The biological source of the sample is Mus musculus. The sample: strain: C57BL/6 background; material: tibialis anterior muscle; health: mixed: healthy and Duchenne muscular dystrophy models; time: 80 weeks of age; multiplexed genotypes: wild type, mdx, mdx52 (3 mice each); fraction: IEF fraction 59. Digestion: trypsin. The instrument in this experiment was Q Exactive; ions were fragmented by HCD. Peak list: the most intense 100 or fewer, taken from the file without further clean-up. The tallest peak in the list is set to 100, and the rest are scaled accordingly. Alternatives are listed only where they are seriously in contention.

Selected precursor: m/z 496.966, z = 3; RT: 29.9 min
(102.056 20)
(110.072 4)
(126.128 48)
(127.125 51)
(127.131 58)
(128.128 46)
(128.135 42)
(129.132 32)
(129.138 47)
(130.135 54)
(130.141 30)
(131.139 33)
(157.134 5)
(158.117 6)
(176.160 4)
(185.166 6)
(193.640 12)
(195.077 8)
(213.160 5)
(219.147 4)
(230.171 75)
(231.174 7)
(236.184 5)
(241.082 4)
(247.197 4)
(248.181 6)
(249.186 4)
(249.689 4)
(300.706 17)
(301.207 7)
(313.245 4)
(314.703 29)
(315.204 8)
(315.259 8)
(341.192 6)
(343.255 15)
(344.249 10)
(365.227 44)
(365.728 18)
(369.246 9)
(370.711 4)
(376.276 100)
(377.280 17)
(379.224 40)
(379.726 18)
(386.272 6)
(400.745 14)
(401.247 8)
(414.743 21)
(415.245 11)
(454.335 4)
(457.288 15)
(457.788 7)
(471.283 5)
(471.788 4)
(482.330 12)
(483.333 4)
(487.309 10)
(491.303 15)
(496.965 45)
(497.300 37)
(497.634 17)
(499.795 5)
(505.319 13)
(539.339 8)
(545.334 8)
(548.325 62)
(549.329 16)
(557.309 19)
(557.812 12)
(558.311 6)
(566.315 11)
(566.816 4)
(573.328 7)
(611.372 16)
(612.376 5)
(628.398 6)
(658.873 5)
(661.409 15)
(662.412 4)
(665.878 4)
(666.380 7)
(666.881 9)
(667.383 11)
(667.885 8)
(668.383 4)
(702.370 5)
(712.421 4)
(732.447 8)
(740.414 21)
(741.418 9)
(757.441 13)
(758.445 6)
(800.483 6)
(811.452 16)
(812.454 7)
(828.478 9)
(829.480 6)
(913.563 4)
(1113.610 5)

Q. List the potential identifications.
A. (tmt)-RIEEALGDK(tmt), very high

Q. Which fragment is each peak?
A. 102.056 Imm-E; 126.128 tag reporter; 127.125 tag reporter; 127.131 tag reporter; 128.128 tag reporter; 128.135 tag reporter; 129.132 tag reporter; 129.138 tag reporter; 130.135 tag reporter; 130.141 tag reporter; 131.139 tag reporter; 193.640 b1++; 230.171 intact tag; 231.174 intact tag 13C; 314.703 b3++; 315.204 b3++ 13C; 370.711 b4-NH3++; 376.276 y1; 377.280 y1 13C; 379.224 b4++; 379.726 b4++ 13C; 386.272 b1; 414.743 b5++; 415.245 b5++ 13C; 471.283 b6++; 471.788 b6++ 13C; 482.330 b2-NH3; 483.333 b2-NH3 13C; 491.303 y2; 496.965 precursor+++; 497.300 precursor+++ 13C; 497.634 precursor+++ 13C2; 499.795 b7++; 548.325 y3; 549.329 y3 13C; 557.309 b8++; 557.812 b8++ 13C; 558.311 b8++ 13C2; 611.372 b3-NH3; 612.376 b3-NH3 13C; 628.398 b3; 661.409 y4; 662.412 y4 13C; 732.447 y5; 740.414 b4-NH3; 741.418 b4-NH3 13C; 757.441 b4; 758.445 b4 13C; 800.483 a5; 811.452 b5-NH3; 812.454 b5-NH3 13C; 828.478 b5; 829.480 b5 13C; 1113.610 b8

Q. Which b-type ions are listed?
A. b1, b3, b4, b5, b6, b7 and b8.

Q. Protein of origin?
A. Beta-enolase (Eno3, P21550), residues 412 to 420.

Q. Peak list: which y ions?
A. y1, y2, y3, y4 and y5.

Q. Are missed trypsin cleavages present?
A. The sequence shows 1: after R1.